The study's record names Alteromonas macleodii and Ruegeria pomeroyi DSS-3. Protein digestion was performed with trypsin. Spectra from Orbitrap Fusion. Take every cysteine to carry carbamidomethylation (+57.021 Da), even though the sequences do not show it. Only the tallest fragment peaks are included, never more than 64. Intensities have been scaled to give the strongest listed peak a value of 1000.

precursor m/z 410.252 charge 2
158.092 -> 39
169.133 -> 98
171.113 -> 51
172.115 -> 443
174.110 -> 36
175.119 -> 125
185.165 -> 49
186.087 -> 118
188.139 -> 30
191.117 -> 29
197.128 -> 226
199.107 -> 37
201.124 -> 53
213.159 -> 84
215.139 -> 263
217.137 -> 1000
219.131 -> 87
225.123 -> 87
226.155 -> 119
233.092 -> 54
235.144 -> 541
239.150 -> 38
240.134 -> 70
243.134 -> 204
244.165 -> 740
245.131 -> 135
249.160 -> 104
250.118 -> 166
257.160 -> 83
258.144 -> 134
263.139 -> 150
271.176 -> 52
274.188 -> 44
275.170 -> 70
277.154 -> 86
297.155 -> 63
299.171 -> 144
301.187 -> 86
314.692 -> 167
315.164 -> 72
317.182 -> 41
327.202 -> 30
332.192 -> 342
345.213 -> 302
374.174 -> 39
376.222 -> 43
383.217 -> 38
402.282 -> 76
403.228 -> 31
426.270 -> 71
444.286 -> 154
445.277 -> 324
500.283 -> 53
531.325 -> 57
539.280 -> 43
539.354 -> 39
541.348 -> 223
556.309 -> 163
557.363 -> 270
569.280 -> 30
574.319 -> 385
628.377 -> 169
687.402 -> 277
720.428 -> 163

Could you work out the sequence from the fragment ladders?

Precursor record: m/z 410.252 | charge 2+ | neutral mass 818.489 Da.

y ions read from the C-terminal end; the starting point is water plus a proton (19.018):
y2 244.165: +225.147 = a gap consistent with K + P
y3 345.213: +101.048 = T
y4 444.286: +99.073 = V
y5 557.363: +113.077 = L/I
y6 720.428: +163.065 = Y
Remainder from the last y ion to MH+: 99.07 = V

b ions: N-terminus first, starting mass one proton (1.007):
b2 263.139: +262.132 = a gap consistent with V + Y
b3 376.222: +113.083 = L/I

These singly charged ions give only part of the sequence: VYLVT[225.147]. Read L as L or I.

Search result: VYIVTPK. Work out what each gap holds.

225.147 Da is PK, whose residues add up to 225.148.
Peptide mass: 818.490 Da (calculated).

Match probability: 99%
Peak assignments:
  244.165 y2+
  345.213 y3+
  444.286 y4+
  557.363 y5+
  720.428 y6+
  263.139 b2+
  376.222 b3+
  226.155 y2-H2O+
  327.202 y3-H2O+
  426.270 y4-H2O+
  539.354 y5-H2O+
  245.131 b2-H2O+
  235.144 a2+
Probably co-isolated: MLELGQK (2+), giving y2+ 275.170, y3+ 332.192, b3+ 374.174, y4+ 445.277, y5+ 574.319, y6+ 687.402